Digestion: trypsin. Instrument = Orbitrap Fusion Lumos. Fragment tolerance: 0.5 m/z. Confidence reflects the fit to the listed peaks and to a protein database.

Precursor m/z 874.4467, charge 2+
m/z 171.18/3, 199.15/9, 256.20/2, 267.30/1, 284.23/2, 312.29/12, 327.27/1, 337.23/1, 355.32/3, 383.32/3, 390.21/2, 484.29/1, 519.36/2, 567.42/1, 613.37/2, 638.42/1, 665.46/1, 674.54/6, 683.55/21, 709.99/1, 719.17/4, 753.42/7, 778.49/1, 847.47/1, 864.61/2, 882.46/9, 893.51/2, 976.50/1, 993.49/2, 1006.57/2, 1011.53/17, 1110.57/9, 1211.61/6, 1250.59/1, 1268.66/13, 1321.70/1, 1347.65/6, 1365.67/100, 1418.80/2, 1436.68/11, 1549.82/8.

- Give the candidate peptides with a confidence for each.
  VVLAPGTVEEAYEQSR, confident, 99%

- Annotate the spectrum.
  1365.67 -> y12 | 683.55 -> y12++ | 1011.53 -> y8 | 1268.66 -> y11 | 312.29 -> b3 | 1436.68 -> y13 | 1110.57 -> y9 | 199.15 -> b2 | 882.46 -> y7 | 1549.82 -> y14 | 753.42 -> y6 | 1347.65 -> y12-H2O | 674.54 -> y12-H2O++ | 719.17 -> y13++ | 171.18 -> a2 | 355.32 -> a4 | 383.32 -> b4 | 284.23 -> a3 | 993.49 -> y8-H2O | 1250.59 -> y11-H2O | 638.42 -> b7

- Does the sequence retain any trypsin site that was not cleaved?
  No missed sites.

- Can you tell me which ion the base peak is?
  Assignment for m/z 1365.67: y12, i.e. the last 12 residues (PGTVEEAYEQSR), charge 1+.